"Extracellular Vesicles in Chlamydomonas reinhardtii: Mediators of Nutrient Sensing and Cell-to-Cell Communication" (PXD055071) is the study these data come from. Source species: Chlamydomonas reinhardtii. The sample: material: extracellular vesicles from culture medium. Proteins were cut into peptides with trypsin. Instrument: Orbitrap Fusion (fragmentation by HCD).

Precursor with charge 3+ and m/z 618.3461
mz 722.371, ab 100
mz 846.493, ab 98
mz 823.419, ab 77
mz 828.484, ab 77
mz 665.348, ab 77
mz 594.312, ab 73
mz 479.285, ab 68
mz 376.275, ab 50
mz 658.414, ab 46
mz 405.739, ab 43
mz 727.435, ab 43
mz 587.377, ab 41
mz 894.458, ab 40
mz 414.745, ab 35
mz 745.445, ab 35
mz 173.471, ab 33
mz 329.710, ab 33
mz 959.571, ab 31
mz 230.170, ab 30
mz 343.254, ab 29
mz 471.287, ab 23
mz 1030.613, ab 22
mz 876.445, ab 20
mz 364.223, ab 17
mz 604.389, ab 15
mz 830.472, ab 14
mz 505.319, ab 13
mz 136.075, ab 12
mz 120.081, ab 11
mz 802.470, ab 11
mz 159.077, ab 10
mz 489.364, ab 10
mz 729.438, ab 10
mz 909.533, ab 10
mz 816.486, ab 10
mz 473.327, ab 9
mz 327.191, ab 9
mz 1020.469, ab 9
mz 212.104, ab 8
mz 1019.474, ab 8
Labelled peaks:
m/z 376.275: y1 +K[TMT6plex]
m/z 479.285: y2 +C
m/z 594.312: y3 +D
m/z 665.348: y4 +A
m/z 722.371: y5 +G
m/z 823.419: y6 +T
m/z 894.458: y7 +A
m/z 343.254: b1 +[TMT6plex]-L
m/z 587.377: b3 +PF
m/z 658.414: b4 +A
m/z 745.445: b5 +S
m/z 846.493: b6 +T
m/z 959.571: b7 +L
m/z 1030.613: b8 +A
m/z 876.445: y7-H2O
m/z 727.435: b5-H2O
m/z 828.484: b6-H2O
m/z 159.077: internal-AS
m/z 120.081: immonium F
m/z 230.170: tag ion
Proposed sequence: [TMT6plex]-LPFASTLATGADCK[TMT6plex]
Confidence in the match: 0.99
Modified residues: a TMT 6/10/11-plex tag on the N-terminus and a TMT 6/10/11-plex tag on K14
Elemental formula: C77[13C]8H139N17[15N]2O24S
Calculated mass: 1852.0170 Da
Precursor error: -0.3 ppm
Observed mass: 1852.016 Da